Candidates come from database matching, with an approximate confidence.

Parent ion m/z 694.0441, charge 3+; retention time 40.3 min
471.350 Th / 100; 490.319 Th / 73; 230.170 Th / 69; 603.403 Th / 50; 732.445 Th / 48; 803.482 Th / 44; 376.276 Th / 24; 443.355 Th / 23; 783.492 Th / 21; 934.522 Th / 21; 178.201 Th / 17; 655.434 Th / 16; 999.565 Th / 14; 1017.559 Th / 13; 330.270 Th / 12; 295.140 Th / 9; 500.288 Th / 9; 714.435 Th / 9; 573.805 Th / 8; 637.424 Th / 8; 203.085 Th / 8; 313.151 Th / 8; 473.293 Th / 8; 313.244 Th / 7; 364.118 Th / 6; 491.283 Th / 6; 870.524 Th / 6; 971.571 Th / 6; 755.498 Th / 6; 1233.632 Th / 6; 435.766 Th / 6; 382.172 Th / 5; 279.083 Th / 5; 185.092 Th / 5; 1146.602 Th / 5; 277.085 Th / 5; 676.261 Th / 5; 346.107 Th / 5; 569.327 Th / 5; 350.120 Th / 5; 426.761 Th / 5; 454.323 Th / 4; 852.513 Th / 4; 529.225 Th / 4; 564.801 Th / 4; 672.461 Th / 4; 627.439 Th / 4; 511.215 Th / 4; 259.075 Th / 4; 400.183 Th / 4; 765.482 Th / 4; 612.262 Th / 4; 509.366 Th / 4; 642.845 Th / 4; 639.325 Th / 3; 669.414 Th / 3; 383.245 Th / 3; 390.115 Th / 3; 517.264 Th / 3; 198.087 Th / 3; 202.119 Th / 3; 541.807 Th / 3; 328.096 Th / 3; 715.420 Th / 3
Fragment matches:
185.092,int PS
203.085,int MA
230.170,whole tag
259.075,int EM(ox)-H2O
277.085,int EM(ox)
279.083,int M(ox)M
295.140,int PSQ-H2O
313.151,int PSQ
330.270,a(1)
346.107,int SEM(ox)-H2O
350.120,int M(ox)MA
364.118,int SEM(ox)
376.276,y(1)
383.245,b(5)-H2O 2+
400.183,int PSQS
426.761,b(6)-H2O 2+
435.766,b(6) 2+
443.355,a(2)
454.323,b(2)-NH3
471.350,b(2)
473.293,y(2)-NH3
490.319,y(2)
491.283,b(7)-H2O 2+
500.288,b(7) 2+
529.225,int PSQSE
564.801,b(8)-H2O 2+
573.805,b(8) 2+
603.403,y(3)
627.439,a(4)
637.424,b(4)-H2O
639.325,b(9) 2+
655.434,b(4)
676.261,int PSQSEM(ox)
714.435,y(4)-H2O
715.420,y(4)-NH3
732.445,y(4)
755.498,a(5)
765.482,b(5)-H2O
783.492,b(5)
803.482,y(5)
852.513,b(6)-H2O
870.524,b(6)
934.522,y(6)
971.571,a(7)
999.565,b(7)
1017.559,y(7)-CH4SO
1146.602,b(8)
1233.632,y(9)-CH4SO
Assignment: K(tmt)LPSQSEM(ox)MAEINK(tmt)
Certainty: fairly confident, 90%
Other contenders: (tmt)-KLPSQSEM(ox)MAEINK(tmt) (doubtful, 5%)
PTMs: a TMT 6/10/11-plex tag on K1, oxidation on M8 and a TMT 6/10/11-plex tag on K14
Monoisotopic mass: 2079.1110 Da
Share of listed intensity explained: 90%
Bond coverage: 11 of 13
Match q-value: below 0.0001
Source protein: Flavin-containing monooxygenase 5 (Fmo5, P97872)
Residues: 398-411
Taxon: Mus musculus

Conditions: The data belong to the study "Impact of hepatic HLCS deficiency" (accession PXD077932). The sample originates from Mus musculus. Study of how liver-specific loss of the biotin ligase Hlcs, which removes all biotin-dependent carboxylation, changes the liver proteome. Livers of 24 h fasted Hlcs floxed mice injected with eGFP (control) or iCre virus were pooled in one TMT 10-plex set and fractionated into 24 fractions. The sample: run type: fraction series; material: liver; genotype: Hlcs floxed; time: 24 h fasted; tmt mix: eGFP-injected control and iCre-injected Hlcs liver knockout; fraction: 13. Proteolysis: trypsin. The mass spectrometer used was Orbitrap Fusion Lumos, with HCD as the fragmentation method.